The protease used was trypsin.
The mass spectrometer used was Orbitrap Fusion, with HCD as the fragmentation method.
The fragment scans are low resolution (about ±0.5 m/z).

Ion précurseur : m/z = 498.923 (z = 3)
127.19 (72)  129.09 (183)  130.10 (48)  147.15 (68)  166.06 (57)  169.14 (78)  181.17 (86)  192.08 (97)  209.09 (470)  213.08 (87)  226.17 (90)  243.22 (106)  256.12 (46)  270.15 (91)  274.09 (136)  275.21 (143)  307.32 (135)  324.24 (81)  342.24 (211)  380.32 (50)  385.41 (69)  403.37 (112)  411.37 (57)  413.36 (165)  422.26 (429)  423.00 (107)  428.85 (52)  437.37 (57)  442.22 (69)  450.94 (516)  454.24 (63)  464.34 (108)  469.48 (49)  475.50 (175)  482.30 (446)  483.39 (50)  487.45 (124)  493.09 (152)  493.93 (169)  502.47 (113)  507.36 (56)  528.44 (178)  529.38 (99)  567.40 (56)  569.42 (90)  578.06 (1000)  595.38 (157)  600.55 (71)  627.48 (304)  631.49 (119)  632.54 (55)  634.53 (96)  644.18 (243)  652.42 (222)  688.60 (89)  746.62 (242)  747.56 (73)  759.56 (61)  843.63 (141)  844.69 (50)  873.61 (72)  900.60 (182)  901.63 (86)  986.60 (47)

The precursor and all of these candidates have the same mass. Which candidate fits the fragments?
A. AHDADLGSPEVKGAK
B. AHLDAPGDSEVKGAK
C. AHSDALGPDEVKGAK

Answer: C
Matched b and y ions per candidate: 9 for A, 10 for B and 18 for C.

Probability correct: 0.99
Explained peaks: 147.15 (y1); 275.21 (y3); 403.37 (y4); 502.47 (y5); 631.49 (y6); 746.62 (y7); 843.63 (y8); 422.26 (y8^2); 900.60 (y9); 450.94 (y9^2); 507.36 (y10^2); 600.55 (y12^2); 644.18 (y13^2); 475.50 (y14^3); 209.09 (b2); 411.37 (b4); 482.30 (b5); 595.38 (b6); 652.42 (b7); 385.41 (y4-18); 413.36 (y8-18^2); 464.34 (b5-18); 181.17 (a2); 567.40 (a6); 493.09 (precursor-18^3); 483.39 (b5 13C); 632.54 (y6 13C); 747.56 (y7 13C); 844.69 (y8 13C); 901.63 (y9 13C)